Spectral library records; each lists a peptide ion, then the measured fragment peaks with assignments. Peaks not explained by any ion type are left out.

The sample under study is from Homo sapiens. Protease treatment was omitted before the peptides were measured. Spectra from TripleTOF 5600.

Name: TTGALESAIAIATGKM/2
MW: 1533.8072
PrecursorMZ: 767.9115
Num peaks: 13
260.123 32 b3
335.169 35 y3
436.227 37 y4
507.252 71 y5
537.283 25 y11-18(2+)
691.384 27 y7
693.404 23 b15(2+)
875.511 25 y9
897.484 21 b10-18
962.550 46 y10
1091.590 100 y11
1204.678 45 y12
1332.704 32 y14
Reliability: very strong, 99%

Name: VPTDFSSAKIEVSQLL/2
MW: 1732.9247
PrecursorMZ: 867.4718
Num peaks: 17
314.138 100 int. PTD
515.268 36 b10-17(2+)
560.263 27 b5
629.316 32 b6-18
647.305 29 b6
805.369 58 b8
933.481 52 b9
1028.528 35 b10-18
1046.551 27 b10
1174.655 55 y11
1175.582 64 b11
1274.657 42 b12
1343.682 57 b13-18
1361.679 34 b13
1489.787 64 b14
1574.844 46 a15
1602.854 61 b15
Reliability: very strong, 99%